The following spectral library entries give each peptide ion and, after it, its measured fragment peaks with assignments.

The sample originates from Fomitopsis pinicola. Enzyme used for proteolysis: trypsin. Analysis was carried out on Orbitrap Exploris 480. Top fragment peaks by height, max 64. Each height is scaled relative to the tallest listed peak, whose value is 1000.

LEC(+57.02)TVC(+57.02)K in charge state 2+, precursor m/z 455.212
(120.082 m/z, 135),
(128.107 m/z, 264),
(129.102 m/z, 577) [y1-H2O],
(130.087 m/z, 189) [y1-NH3],
(133.043 m/z, 251) [imm C(cam)],
(136.076 m/z, 217),
(143.118 m/z, 154),
(147.113 m/z, 272) [y1],
(171.111 m/z, 112),
(171.149 m/z, 511),
(171.216 m/z, 107),
(173.093 m/z, 230),
(173.128 m/z, 711),
(175.119 m/z, 399),
(175.370 m/z, 118),
(175.392 m/z, 126),
(183.113 m/z, 262),
(186.124 m/z, 126),
(187.090 m/z, 193),
(197.128 m/z, 95),
(199.145 m/z, 216),
(201.088 m/z, 176),
(201.124 m/z, 409),
(215.139 m/z, 862) [a2],
(226.532 m/z, 545),
(226.564 m/z, 1000),
(233.041 m/z, 100),
(242.083 m/z, 95),
(243.136 m/z, 234) [b2],
(246.425 m/z, 102),
(307.143 m/z, 865) [y2],
(373.215 m/z, 108),
(374.702 m/z, 119),
(406.212 m/z, 168) [y3],
(436.241 m/z, 235),
(482.255 m/z, 108),
(507.268 m/z, 366) [y4],
(518.308 m/z, 157),
(576.287 m/z, 122),
(576.796 m/z, 151),
(608.325 m/z, 360),
(611.151 m/z, 106),
(647.296 m/z, 238),
(667.292 m/z, 728) [y5],
(679.296 m/z, 166),
(707.393 m/z, 391),
(748.396 m/z, 306),
(778.322 m/z, 262) [y6-H2O],
(796.330 m/z, 264) [y6],
(808.438 m/z, 229),
(863.423 m/z, 356),
(872.107 m/z, 115)
ID confidence: very strong

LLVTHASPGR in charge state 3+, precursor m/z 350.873
(120.081 m/z, 519),
(129.102 m/z, 727),
(130.086 m/z, 134),
(143.118 m/z, 130),
(147.113 m/z, 279),
(158.092 m/z, 92) [y1-NH3],
(173.128 m/z, 122),
(175.119 m/z, 391) [y1],
(183.150 m/z, 250),
(185.164 m/z, 300),
(195.086 m/z, 74),
(199.180 m/z, 551) [a2],
(209.103 m/z, 151),
(211.144 m/z, 79),
(213.159 m/z, 146),
(221.129 m/z, 243),
(221.642 m/z, 282),
(222.087 m/z, 77),
(223.155 m/z, 67),
(225.098 m/z, 464),
(226.535 m/z, 332),
(226.567 m/z, 263),
(231.113 m/z, 64),
(232.140 m/z, 216) [y2],
(234.935 m/z, 63),
(239.113 m/z, 193),
(251.149 m/z, 84),
(256.963 m/z, 177),
(257.981 m/z, 87),
(260.195 m/z, 73),
(274.976 m/z, 216),
(278.123 m/z, 71) [int HAS-H2O],
(280.664 m/z, 179),
(296.137 m/z, 201) [int HAS],
(308.142 m/z, 63),
(312.168 m/z, 71) [y3-NH3],
(312.664 m/z, 1000) [y6 2+],
(316.182 m/z, 71),
(328.921 m/z, 81),
(329.193 m/z, 156) [y3],
(332.667 m/z, 73),
(338.185 m/z, 73) [int VTH],
(345.223 m/z, 260),
(359.237 m/z, 68),
(363.187 m/z, 528) [y7 2+],
(365.157 m/z, 113),
(383.165 m/z, 100),
(402.207 m/z, 62),
(412.724 m/z, 220) [y8 2+],
(416.224 m/z, 473) [y4],
(424.271 m/z, 69),
(425.255 m/z, 114),
(442.277 m/z, 819),
(460.271 m/z, 74),
(468.246 m/z, 75),
(469.265 m/z, 114) [y9 2+],
(472.325 m/z, 425),
(479.201 m/z, 243),
(487.260 m/z, 834) [y5],
(497.210 m/z, 375),
(560.320 m/z, 73),
(571.396 m/z, 277),
(624.320 m/z, 241) [y6],
(725.371 m/z, 240) [y7]
ID confidence: very strong

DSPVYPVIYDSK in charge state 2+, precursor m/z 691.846
(129.103 m/z, 87) [y1-H2O],
(130.049 m/z, 68),
(130.086 m/z, 64) [y1-NH3],
(136.076 m/z, 175) [imm Y],
(138.912 m/z, 68),
(169.133 m/z, 558) [int PV-CO],
(175.070 m/z, 63) [a2],
(183.229 m/z, 62),
(185.093 m/z, 70) [int SP],
(197.128 m/z, 502) [int PV],
(213.131 m/z, 58),
(226.550 m/z, 1000),
(234.145 m/z, 149) [y2],
(272.124 m/z, 133) [a3],
(282.108 m/z, 233) [b3-H2O],
(294.469 m/z, 69),
(300.119 m/z, 147) [b3],
(303.902 m/z, 68),
(310.212 m/z, 140) [int PVI],
(360.192 m/z, 134) [int PVY],
(399.187 m/z, 126) [b4],
(512.231 m/z, 172) [y4],
(588.299 m/z, 109) [int PVIYD],
(591.314 m/z, 79),
(625.318 m/z, 132) [y5],
(724.423 m/z, 66),
(821.443 m/z, 610) [y7],
(851.477 m/z, 287),
(980.523 m/z, 270),
(984.498 m/z, 421) [y8],
(1083.569 m/z, 87) [y9],
(1180.623 m/z, 157) [y10],
(1298.491 m/z, 67)
ID confidence: very strong

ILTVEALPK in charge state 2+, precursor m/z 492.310
(120.081 m/z, 144),
(129.102 m/z, 230) [y1-H2O],
(130.087 m/z, 84) [y1-NH3],
(136.076 m/z, 266),
(143.081 m/z, 128),
(147.113 m/z, 160) [y1],
(159.091 m/z, 107),
(167.289 m/z, 51),
(173.129 m/z, 110) [int TV-CO],
(174.054 m/z, 60),
(175.119 m/z, 120),
(199.181 m/z, 665) [a2],
(201.124 m/z, 106) [int TV],
(226.155 m/z, 93) [y2-H2O],
(226.543 m/z, 1000),
(226.574 m/z, 178),
(227.176 m/z, 187) [b2],
(235.145 m/z, 74),
(244.165 m/z, 529) [y2],
(309.381 m/z, 54),
(357.248 m/z, 57) [y3],
(401.203 m/z, 203) [int TVEA],
(496.273 m/z, 112),
(557.331 m/z, 95) [y5],
(656.402 m/z, 86) [y6],
(658.392 m/z, 83),
(684.363 m/z, 89),
(757.446 m/z, 385) [y7],
(781.240 m/z, 50),
(871.540 m/z, 63)
ID confidence: very strong